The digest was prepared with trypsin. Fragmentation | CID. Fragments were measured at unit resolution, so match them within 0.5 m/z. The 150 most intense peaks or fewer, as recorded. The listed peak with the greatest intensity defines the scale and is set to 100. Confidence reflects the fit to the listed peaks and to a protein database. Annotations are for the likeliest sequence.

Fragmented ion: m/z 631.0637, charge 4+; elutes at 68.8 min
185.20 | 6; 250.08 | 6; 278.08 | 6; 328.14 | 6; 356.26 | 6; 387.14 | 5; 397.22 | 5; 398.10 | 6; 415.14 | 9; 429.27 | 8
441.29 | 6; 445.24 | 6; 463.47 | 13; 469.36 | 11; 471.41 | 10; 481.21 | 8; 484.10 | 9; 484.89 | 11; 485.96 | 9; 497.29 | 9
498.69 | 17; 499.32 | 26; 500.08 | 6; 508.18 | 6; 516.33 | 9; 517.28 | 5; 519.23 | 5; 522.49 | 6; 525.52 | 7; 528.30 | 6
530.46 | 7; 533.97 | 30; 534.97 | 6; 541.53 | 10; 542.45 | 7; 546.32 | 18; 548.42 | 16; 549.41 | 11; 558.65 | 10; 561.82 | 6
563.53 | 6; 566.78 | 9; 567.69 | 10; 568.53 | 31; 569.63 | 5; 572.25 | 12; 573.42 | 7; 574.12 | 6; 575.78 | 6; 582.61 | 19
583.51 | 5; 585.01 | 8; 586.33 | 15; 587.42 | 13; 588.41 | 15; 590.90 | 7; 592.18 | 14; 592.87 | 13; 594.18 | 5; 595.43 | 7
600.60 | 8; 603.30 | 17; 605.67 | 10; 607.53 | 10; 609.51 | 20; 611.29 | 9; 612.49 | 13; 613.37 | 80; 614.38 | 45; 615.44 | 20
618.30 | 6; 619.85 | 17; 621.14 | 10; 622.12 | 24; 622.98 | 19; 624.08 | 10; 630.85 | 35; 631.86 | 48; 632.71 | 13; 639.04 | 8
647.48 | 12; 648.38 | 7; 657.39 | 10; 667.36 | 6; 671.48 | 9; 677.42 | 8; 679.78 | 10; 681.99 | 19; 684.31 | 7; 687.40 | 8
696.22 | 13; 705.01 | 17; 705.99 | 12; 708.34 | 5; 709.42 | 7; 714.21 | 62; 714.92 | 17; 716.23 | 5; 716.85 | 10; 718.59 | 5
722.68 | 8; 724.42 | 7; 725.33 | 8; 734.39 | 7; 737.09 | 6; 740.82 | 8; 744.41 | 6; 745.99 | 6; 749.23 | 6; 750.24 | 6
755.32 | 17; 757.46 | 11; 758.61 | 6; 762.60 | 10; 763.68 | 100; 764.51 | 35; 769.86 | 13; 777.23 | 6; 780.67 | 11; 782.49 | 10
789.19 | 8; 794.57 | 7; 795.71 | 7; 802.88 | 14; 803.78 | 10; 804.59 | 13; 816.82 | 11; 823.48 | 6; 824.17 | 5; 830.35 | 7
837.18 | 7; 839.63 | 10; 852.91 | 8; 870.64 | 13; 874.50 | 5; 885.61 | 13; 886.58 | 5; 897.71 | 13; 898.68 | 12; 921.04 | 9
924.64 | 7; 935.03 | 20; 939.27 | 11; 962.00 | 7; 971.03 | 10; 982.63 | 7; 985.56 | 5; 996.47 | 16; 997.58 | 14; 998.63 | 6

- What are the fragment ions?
  356.26 (b4); 469.36 (b5); 647.48 (y7 or y13-H2O(2+)); 714.21 (y14(2+)); 763.68 (y15(2+)); 782.49 (b8); 870.64 (y17(2+)); 935.03 (y18(2+)); 996.47 (b10)

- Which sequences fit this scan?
  IGGQILAEDVVDETTGEM(ox)LASAGTK
Confidence in the match: very high

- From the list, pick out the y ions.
  y14, y15, y17 and y18.

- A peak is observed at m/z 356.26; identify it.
  m/z 356.26: b4, the first 4 residues (IGGQ), charge 1+.